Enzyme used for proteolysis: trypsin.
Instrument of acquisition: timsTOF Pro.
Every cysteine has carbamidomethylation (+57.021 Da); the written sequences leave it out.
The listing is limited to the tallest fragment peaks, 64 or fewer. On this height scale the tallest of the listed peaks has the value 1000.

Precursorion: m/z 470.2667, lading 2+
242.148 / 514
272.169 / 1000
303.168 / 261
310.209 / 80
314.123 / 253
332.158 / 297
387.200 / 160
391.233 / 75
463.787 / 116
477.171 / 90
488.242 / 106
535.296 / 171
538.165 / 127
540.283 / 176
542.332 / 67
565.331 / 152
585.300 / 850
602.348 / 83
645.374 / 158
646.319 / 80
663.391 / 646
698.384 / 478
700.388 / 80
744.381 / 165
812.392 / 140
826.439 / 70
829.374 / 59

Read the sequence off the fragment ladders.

At charge 2+, a precursor m/z of 470.2667 gives a neutral mass of 938.519 Da.

From a start of water plus a proton (19.018), the y ions read from the C-terminal end:
y2 272.169: +253.151 = a gap that may be P + R (this step gives no order)
y3 387.200: +115.031 = D
y4 488.242: +101.042 = T
y5 585.300: +97.058 = P
y6 698.384: +113.084 = L/I
y7 826.439: +128.055 = Q
Step from the last y ion to MH+: 113.09 = L/I

These singly charged ions give only part of the sequence: LQLPTD[gap 253.151]. I and L are not distinguished.

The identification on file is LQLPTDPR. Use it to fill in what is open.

PR weighs 253.154, for the gap of 253.151.
The whole peptide comes to 938.519 Da, against 938.519 measured.

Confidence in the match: confident
Matched peaks:
- y2, 272.169
- y5, 585.300
- b2, 242.148
- y6, 698.384
- y3, 387.200
- y4, 488.242
- y7, 826.439